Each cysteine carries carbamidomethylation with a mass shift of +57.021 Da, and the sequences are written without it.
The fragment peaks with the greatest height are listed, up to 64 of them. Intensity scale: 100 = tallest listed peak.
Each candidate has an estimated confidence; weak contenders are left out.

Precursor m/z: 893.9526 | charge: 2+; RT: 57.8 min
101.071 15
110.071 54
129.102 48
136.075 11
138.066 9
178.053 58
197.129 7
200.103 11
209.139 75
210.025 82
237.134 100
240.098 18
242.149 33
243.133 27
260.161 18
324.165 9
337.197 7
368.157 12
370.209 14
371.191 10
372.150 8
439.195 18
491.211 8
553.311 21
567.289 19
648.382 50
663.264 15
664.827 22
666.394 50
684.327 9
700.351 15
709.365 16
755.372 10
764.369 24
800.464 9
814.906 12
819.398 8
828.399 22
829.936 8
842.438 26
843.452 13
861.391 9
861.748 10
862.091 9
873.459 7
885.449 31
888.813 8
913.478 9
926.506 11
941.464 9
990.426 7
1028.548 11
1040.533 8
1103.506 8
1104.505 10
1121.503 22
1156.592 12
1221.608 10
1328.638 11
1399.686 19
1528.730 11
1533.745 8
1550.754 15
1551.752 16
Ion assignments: 260.161 -> y2 | 861.391 -> y8 | 1121.503 -> y10 | 1550.754 -> y14 | 237.134 -> b2 | 324.165 -> b3 | 553.311 -> b5 | 666.394 -> b6 | 926.506 -> b8 | 1156.592 -> b10 | 1328.638 -> b12 | 664.827 -> b12++ | 1399.686 -> b13 | 700.351 -> b13++ | 764.369 -> b14++ | 828.399 -> b15++ | 242.149 -> y2-H2O | 243.133 -> y2-NH3 | 370.209 -> y3-H2O | 371.191 -> y3-NH3 | 1103.506 -> y10-H2O | 1533.745 -> y14-NH3 | 648.382 -> b6-H2O | 755.372 -> b14-H2O++ | 819.398 -> b15-H2O++ | 209.139 -> a2 | 885.449 -> prec-NH3++ | 200.103 -> internal AQ | 372.150 -> internal GDAQ | 491.211 -> internal PYTE | 663.264 -> internal PYTEGD | 101.071 -> Q immonium | 110.071 -> H immonium | 136.075 -> Y immonium | 1104.505 -> y10-H2O isotope | 1551.752 -> y14 isotope
Rank 1: HVSTKLPYTEGDAQQL (0.99)
Modifications: none
Calculated mass: 1785.8897 Da
Error: +0.5 ppm
Intensity explained: 63%
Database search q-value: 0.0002
Protein: Rap1 GTPase-activating protein 1 (RAP1GAP, P47736)

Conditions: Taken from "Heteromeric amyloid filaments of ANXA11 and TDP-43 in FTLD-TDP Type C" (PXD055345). Source organism: Homo sapiens. The sample: material: prefrontal cortex, sarkosyl-insoluble filament extract; clinical group: FTLD-TDP type C; extract: sarkosyl-insoluble, chymotrypsin digest; fraction: 3. Protease: chymotrypsin. Instrument: Q Exactive Plus; fragmentation: HCD.